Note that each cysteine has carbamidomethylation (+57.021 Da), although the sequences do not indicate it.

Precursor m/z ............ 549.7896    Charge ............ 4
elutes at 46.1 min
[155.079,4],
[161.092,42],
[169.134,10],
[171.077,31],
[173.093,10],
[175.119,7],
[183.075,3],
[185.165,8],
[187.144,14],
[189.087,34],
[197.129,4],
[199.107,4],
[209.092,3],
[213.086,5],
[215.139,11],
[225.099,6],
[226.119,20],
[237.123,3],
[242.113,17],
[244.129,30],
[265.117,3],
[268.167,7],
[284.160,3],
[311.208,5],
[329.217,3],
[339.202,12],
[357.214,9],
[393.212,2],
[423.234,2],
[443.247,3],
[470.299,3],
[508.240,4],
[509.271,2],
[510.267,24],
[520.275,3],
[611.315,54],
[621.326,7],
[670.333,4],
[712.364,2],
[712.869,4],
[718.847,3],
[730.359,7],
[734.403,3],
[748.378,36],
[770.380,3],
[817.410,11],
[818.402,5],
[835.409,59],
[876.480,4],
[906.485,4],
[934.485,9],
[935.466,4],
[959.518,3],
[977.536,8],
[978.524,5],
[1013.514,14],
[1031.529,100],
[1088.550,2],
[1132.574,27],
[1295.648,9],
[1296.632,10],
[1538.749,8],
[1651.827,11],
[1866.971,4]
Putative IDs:
1) STAATLLDKYTPVSHTSTFR (99%)
Mods: none
Calculated monoisotopic mass: 2195.1222 Da
Precursor error: +3.2 ppm
Matched intensity: 81%
Bonds covered: 14 of 19
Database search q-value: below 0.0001
Protein's organism: Sordaria macrospora
Labelled peaks: 161.09 (a2), 169.13 (int PV-CO), 171.08 (b2-H2O), 173.09 (int TA), 175.12 (y1), 187.14 (int TL-CO), 189.09 (b2), 197.13 (int PV), 199.11 (int TP), 215.14 (int TL), 225.10 (int SH), 237.12 (int YT-CO), 242.11 (b3-H2O), 244.13 (int DK), 265.12 (int YT), 284.16 (int PVS), 357.21 (int LDK), 393.21 (int KYT), 423.23 (y3), 443.25 (int TLLD), 470.30 (int LLDK), 508.24 (int DKYT), 510.27 (y4), 520.28 (int LDKY), 611.32 (y5), 712.36 (y12 2+), 730.36 (y6-H2O), 748.38 (y6), 817.41 (y7-H2O), 835.41 (y7), 934.49 (y8), 1013.51 (y9-H2O), 1031.53 (y9), 1132.57 (y10), 1295.65 (y11), 1538.75 (y13), 1651.83 (y14)

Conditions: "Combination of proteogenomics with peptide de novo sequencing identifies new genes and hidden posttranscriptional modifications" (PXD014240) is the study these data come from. Organism(s): Sordaria macrospora. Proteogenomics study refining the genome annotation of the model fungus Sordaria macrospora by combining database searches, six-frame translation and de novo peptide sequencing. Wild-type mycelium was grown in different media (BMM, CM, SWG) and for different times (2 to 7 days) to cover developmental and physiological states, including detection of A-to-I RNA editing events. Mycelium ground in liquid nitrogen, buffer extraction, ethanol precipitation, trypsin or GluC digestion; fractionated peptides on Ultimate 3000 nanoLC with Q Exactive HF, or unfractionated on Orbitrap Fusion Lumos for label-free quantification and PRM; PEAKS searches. Conditions of this sample: strain: R19027 (wild type); genotype: wild type; genome: PRJNA391581; material: mycelium; time: 7 days; medium: BMM liquid medium; method: trypsin digestion, pH 8. Protease: trypsin.